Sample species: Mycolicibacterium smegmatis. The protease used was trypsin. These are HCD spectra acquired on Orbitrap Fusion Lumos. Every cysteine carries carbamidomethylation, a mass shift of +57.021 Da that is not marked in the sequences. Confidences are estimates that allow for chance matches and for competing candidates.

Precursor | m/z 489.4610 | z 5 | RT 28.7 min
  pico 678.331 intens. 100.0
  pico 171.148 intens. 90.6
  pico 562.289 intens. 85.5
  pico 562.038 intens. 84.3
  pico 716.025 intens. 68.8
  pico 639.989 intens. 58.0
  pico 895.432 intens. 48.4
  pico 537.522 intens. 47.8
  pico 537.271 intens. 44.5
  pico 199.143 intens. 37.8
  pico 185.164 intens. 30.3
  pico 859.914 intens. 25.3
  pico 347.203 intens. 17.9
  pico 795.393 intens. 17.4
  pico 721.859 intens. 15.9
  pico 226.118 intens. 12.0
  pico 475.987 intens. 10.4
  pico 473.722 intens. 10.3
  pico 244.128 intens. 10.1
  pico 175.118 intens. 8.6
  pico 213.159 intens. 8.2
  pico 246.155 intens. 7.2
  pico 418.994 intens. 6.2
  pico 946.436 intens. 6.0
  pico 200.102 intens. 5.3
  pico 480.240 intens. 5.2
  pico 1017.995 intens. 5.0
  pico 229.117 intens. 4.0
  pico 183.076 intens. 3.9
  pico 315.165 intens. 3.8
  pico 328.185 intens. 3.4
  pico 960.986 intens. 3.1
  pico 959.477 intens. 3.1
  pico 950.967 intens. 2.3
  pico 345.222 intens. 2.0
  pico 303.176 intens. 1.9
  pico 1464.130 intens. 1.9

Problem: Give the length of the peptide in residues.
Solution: 22 residues in total.

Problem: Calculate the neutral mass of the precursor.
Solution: 2442.269 Da. Working: subtract the proton mass 1.00728 from the m/z, then multiply by 5.

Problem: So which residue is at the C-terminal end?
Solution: Arginine, i.e. R.

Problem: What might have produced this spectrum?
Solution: VVVLDKAEFPRDKPCGDGLTAR [0.99]

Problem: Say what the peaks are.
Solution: 175.118 (y1+), 246.155 (y2+), 347.203 (y3+), 946.436 (y9+), 473.722 (y9++), 721.859 (y13++), 795.393 (y14++), 859.914 (y15++), 895.432 (y16++), 959.477 (y17++), 639.989 (y17+++), 678.331 (y18+++), 716.025 (y19+++), 199.143 (b2+), 950.967 (y17-NH3++), 171.148 (a2+), 185.164 (internal-VL-CO), 213.159 (internal-VL), 229.117 (internal-LD), 244.128 (internal-DK), 315.165 (internal-DKA), 328.185 (internal-VLD)

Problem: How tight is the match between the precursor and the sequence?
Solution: Calc. m/z 489.4611, error -0.1 ppm.